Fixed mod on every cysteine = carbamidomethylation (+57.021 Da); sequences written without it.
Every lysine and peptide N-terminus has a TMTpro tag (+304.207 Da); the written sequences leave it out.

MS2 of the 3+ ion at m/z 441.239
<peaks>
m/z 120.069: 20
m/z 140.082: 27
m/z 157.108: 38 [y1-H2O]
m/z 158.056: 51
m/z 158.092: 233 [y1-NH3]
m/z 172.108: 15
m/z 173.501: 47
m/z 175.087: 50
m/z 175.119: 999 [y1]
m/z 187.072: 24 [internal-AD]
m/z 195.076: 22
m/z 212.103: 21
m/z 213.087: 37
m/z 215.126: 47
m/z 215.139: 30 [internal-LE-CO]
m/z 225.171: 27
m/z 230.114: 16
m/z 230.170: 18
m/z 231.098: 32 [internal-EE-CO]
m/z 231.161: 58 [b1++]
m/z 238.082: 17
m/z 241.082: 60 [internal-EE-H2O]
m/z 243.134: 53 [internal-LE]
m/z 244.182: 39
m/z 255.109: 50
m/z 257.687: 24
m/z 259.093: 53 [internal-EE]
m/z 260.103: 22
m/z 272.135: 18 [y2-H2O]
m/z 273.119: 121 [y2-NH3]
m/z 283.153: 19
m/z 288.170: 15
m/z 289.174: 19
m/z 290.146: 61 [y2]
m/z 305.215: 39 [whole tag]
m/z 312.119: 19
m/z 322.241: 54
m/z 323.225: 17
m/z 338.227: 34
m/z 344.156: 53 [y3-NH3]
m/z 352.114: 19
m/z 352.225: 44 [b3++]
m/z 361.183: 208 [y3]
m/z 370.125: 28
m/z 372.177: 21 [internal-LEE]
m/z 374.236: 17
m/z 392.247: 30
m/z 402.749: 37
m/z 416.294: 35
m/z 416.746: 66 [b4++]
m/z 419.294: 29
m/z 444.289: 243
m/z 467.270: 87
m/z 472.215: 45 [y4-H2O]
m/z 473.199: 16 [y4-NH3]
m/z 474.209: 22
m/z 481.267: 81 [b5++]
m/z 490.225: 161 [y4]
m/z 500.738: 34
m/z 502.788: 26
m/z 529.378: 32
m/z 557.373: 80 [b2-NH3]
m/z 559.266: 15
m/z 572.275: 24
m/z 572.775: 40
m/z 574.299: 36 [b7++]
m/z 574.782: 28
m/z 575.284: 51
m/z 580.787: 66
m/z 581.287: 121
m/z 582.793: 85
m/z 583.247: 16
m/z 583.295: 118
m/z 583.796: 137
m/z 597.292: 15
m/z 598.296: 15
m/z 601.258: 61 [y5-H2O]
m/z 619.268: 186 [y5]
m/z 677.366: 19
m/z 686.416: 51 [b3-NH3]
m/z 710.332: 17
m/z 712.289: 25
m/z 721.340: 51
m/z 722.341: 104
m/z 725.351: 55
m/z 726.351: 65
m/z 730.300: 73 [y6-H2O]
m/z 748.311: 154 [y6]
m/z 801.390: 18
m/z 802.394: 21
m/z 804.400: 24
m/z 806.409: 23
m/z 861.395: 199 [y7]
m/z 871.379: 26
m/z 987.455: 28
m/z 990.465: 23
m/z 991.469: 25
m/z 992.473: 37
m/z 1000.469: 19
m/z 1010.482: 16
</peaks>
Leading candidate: RLEEEADR
Certainty: 99%
Other possibilities: none
Modified residues: only the fixed ones | Formula: C48[13C]7H93N15[15N]2O20 | Matched intensity: 55% | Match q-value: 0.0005 | Measured neutral mass: 1320.695 Da | Residues whose order the peaks leave open: none

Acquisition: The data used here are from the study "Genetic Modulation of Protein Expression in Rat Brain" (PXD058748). Organism(s): Rattus norvegicus. Experimental condition: material: whole brain. Peptides were generated by digestion with trypsin. For these measurements the instrument was Orbitrap Fusion and fragmentation was done by HCD.